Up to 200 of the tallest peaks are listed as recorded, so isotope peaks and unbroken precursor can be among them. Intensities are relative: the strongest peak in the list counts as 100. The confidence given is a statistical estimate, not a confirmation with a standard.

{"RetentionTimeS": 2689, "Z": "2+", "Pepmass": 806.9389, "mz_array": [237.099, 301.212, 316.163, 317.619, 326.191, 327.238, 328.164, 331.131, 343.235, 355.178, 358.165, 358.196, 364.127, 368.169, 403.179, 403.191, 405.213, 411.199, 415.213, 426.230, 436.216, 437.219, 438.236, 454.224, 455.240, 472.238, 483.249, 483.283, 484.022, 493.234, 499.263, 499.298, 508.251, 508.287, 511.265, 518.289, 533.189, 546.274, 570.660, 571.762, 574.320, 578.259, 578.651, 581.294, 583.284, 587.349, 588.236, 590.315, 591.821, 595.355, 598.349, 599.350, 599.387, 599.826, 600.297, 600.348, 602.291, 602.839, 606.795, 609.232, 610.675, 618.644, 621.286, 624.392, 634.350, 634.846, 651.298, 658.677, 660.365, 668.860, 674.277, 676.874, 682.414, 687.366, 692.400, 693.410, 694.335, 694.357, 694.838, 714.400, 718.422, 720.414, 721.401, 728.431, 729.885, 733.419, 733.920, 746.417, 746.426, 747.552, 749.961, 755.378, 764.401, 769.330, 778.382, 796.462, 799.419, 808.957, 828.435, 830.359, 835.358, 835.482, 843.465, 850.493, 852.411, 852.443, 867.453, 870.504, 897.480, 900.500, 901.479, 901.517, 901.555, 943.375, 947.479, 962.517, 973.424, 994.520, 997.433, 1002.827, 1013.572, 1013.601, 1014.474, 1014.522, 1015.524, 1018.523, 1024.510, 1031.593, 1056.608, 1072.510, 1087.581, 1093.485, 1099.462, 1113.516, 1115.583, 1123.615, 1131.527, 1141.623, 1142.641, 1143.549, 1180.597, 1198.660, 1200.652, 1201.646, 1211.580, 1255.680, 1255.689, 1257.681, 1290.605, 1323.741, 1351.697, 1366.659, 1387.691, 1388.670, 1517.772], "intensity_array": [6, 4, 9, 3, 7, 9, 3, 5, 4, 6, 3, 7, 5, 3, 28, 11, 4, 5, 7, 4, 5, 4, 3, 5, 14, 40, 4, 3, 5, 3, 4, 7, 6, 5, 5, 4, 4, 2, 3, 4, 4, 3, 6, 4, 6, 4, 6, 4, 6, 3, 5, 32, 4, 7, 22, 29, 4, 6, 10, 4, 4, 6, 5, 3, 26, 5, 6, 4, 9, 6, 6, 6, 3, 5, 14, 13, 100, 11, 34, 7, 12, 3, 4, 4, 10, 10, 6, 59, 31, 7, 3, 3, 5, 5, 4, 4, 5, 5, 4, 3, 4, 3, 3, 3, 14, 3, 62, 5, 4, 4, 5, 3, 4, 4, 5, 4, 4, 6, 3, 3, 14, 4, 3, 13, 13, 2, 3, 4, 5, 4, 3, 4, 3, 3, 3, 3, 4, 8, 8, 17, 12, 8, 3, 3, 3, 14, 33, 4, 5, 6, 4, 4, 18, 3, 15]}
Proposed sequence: KVNSAVFPGLQGGPLE
Assignment confidence: very high
PTMs: none
Elemental formula: C73H117N19O22
Theoretical neutral mass: 1611.8621 Da
Precursor error: +0.7 ppm
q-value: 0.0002
From protein: Serine hydroxymethyltransferase (glyA, Q9A8J6)
Residues: 257-272
Neutral mass: 1611.863 Da
Termini: one end was not made by the enzyme
Stretches of unproven order: K1-V6
Fragment matches: 867.453 (y9), 746.417 (b7), 472.238 (y5), 599.350 (b6), 600.297 (y6), 1255.680 (b13), 1013.572 (b10), 1015.524 (y10 13C), 1014.522 (y10), 718.422 (a7), 733.419 (b15++), 1141.623 (b11), 1198.660 (b12), 358.196 (y3), 415.213 (y4), 599.826 (b12++), 733.920 (b15++ 13C), 676.874 (b14++), 454.224 (y5-H2O), 900.500 (b9), 405.213 (int SAVF), 483.249 (b5-NH3), 843.465 (b8), 1123.615 (b11-H2O)

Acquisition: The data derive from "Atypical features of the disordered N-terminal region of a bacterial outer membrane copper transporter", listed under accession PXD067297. The sample was taken from Caulobacter vibrioides NA1000. Caulobacter vibrioides strains with mutated or truncated PcoB (outer membrane copper transporter) and PcoA were compared by proteomics of periplasmic/outer membrane fractions. The study asks how the PcoB N-terminal domain affects PcoA and PcoB abundance and stability. Conditions of this sample: strain: NA1000; medium: PYE. Cleavage enzyme: trypsin. Run on timsTOF Pro.